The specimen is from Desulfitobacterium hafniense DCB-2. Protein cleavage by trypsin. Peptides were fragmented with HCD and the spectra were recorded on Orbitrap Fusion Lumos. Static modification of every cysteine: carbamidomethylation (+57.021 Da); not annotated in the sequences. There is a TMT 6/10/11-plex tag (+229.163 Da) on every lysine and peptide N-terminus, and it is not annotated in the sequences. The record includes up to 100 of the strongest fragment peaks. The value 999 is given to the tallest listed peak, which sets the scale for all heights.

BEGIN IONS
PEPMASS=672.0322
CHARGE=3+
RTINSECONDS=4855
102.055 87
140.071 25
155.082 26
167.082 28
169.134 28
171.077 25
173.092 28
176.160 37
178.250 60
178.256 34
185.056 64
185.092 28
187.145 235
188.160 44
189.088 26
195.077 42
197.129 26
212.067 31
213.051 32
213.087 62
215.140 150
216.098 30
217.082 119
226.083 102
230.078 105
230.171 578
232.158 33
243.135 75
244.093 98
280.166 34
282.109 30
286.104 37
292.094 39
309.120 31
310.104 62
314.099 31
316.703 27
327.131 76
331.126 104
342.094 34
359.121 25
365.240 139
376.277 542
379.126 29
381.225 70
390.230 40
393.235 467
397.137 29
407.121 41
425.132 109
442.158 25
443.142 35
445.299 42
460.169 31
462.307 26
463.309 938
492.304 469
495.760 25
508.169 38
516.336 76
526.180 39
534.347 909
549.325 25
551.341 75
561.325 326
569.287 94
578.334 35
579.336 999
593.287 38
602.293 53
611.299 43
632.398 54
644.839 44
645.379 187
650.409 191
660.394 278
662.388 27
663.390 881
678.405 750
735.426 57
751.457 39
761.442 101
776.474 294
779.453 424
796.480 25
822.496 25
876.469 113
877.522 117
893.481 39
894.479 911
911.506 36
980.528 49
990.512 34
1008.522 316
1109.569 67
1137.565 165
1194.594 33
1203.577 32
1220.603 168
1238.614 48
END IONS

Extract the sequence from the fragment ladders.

Given a precursor m/z of 672.0322 and a charge of 3+, the neutral mass equals 2013.075 Da.

y ions read from the C-terminal end; the starting point is water plus a proton (19.018):
y1 376.277: +357.259 = K(+229.16)
y2 463.309: +87.032 = S
y3 534.347: +71.038 = A
y4 663.390: +129.043 = E
y5 776.474: +113.084 = L/I
y6 877.522: +101.048 = T
Step from the final y ion to the whole peptide (MH+): 1136.56 = an open gap

The b ladder begins at 1.007 (a proton) and is read from the N-terminus:
b1 393.235: +392.228 = Y with the terminal +229.16
b2 492.304: +99.069 = V
b3 579.336: +87.032 = S
b4 678.405: +99.069 = V
b5 779.453: +101.048 = T
b6 894.479: +115.026 = D
b7 1008.522: +114.043 = N
b8 1137.565: +129.043 = E
b9 1238.614: +101.049 = T

Match: YVSVTDNETLEASK, calculated mass 2013.067 Da. These steps cannot tell L from I.

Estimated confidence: confident
Interpreted peaks:
102.055 → imm E
187.145 → internal TL-CO
189.088 → internal TD-CO
197.129 → internal TL-H2O
215.140 → internal TL
216.098 → internal NE-CO
217.082 → internal TD
226.083 → internal NE-H2O
230.078 → internal DN
230.171 → tag ion
232.158 → y2²⁺
243.135 → internal LE
244.093 → internal NE
331.126 → internal TDN
359.121 → internal DNE
365.240 → a1
376.277 → y1
393.235 → b1
445.299 → y2-H2O
460.169 → internal TDNE
463.309 → y2
492.304 → b2
516.336 → y3-H2O
534.347 → y3
551.341 → a3
561.325 → b3-H2O
579.336 → b3
645.379 → y4-H2O
650.409 → a4
660.394 → b4-H2O
663.390 → y4
678.405 → b4
751.457 → a5
761.442 → b5-H2O
776.474 → y5
779.453 → b5
876.469 → b6-H2O
877.522 → y6
894.479 → b6
980.528 → a7
990.512 → b7-H2O
1008.522 → b7
1109.569 → a8
1137.565 → b8
1220.603 → b9-H2O
1238.614 → b9